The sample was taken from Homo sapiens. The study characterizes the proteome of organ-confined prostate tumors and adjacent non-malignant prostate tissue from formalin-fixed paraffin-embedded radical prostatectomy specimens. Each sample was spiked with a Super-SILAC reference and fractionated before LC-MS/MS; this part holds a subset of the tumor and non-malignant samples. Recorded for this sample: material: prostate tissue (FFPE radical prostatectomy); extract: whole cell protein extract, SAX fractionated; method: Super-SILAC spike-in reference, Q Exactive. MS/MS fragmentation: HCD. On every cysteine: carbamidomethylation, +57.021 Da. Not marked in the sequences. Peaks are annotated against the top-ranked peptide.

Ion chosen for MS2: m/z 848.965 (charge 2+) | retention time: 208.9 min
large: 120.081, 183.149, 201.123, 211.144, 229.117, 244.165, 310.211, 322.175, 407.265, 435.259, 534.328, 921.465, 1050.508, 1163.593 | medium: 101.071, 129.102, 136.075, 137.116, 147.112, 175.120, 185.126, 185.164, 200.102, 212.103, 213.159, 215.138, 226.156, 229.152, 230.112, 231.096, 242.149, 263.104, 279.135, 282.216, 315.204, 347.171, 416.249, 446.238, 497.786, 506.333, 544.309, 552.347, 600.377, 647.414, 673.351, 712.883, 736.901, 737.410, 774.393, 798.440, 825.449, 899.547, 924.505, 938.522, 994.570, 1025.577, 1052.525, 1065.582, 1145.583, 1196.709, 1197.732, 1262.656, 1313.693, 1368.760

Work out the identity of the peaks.
101.071: immonium Q
120.081: immonium F
129.102: y1-H2O
147.112: y1
183.149: int(LP-CO)
185.164: int(LV-CO)
211.144: int(LP)
212.103: int(QT-H2O)
213.159: int(LV)
226.156: y2-H2O
230.112: int(QT)
231.096: int(TE)
244.165: y2
310.211: int(PLV)
315.204: y3
322.175: b3
407.265: a4
416.249: y4
435.259: b4
506.333: a5
534.328: b5
544.309: y5
647.414: b6
673.351: y6
736.901: y13(2+)
737.410: y13(2+) isotope
774.393: y7
921.465: y8
1050.508: y9
1145.583: y10-H2O
1163.593: y10
1262.656: y11

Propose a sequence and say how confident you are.
[Gln->pyro-Glu]-QLPLVIEFTEQTAPK (prob. 99%)

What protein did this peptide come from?
Protein disulfide-isomerase (P4HB, P07237), residues 233 to 247.

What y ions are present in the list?
y1, y2, y3, y4, y5, y6, y7, y8, y9, y10, y11 and y13.